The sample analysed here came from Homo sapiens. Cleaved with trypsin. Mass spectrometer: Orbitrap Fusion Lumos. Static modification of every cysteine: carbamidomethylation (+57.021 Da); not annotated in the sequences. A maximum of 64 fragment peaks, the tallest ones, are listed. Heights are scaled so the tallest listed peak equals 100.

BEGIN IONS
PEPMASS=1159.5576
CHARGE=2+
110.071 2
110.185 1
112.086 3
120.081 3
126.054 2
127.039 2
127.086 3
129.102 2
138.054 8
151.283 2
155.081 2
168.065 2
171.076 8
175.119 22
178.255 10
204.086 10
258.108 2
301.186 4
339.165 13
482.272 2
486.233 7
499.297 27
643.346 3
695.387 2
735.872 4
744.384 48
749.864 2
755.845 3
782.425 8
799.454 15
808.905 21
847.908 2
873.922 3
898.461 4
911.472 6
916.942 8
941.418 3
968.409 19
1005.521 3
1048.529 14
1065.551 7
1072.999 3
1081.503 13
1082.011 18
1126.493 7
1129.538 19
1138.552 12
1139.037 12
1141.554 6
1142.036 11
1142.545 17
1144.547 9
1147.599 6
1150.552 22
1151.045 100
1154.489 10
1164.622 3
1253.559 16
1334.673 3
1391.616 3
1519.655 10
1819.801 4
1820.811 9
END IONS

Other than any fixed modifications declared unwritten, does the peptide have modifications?
Yes. Present: cyclisation to pyroglutamate on the N-terminus.

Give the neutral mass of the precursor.
First m/z − 1.00728, then × 2: 2317.101 Da.

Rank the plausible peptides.
1. (-17.03)-QVQFSEEHWVHESGRPVQR: confident

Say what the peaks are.
175.12 is y1, 499.30 is y4, 799.45 is y7, 1065.55 is y9, 1164.62 is y10, 744.38 is y12 2+, 808.91 is y13 2+, 916.94 is y15 2+, 339.17 is b3, 486.23 is b4, 968.41 is b8, 1154.49 is b9, 1253.56 is b10, 1519.66 is b12, 1819.80 is b15, 482.27 is y4-NH3, 695.39 is y6-NH3, 782.43 is y7-NH3, 911.47 is y8-NH3, 1048.53 is y9-NH3, 1147.60 is y10-NH3, 735.87 is y12-NH3 2+, 1126.49 is a9, 1150.55 is p-H2O 2+, 1151.05 is p-NH3 2+, 110.07 is imm(H), 112.09 is imm(R-NH3), 120.08 is imm(F)

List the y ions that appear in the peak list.
y1, y4, y7, y9, y10, y12, y13 and y15.